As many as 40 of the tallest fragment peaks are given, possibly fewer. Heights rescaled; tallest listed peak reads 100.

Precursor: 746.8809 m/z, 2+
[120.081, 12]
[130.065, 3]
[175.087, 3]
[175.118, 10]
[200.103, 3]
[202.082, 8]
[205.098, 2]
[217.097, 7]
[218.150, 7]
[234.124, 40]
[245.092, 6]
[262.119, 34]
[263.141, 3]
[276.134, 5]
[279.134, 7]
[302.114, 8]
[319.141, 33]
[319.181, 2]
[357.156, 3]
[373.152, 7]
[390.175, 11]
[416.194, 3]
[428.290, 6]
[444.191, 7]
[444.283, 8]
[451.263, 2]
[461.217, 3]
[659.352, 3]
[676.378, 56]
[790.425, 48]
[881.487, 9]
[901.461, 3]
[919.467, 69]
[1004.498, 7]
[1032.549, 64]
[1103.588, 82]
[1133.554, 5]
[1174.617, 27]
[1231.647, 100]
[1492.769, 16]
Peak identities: y1 175.118, y3 451.263, y6 676.378, y7 790.425, y8 919.467, y9 1032.549, y10 1103.588, y11 1174.617, y12 1231.647, b2 262.119, b3 319.141, b4 390.175, b5 461.217, y6-NH3 659.352, y8-H2O 901.461, b2-NH3 245.092, b3-NH3 302.114, b4-NH3 373.152, b5-NH3 444.191, a2 234.124, int GAA 200.103, int FG 205.098, int FGA 276.134, immonium F 120.081
Peptide: NFGAALENPGAYLR
How sure: secure, 99%
Modifications: none
Explained intensity: 87%
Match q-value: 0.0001
Protein: Triple functional domain protein isoform X1 (LOC113504138, A0A7E5WN24)
Species: Trichoplusia ni

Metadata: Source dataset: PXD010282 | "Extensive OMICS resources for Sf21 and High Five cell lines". Species in the dataset: Spodoptera frugiperda and Trichoplusia ni. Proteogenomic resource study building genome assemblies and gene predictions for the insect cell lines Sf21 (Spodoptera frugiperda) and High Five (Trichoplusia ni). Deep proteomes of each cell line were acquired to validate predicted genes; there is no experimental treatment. Protein digestion was performed with trypsin. Fragment peaks have been charge-reduced to 1+ wherever their charge could be determined.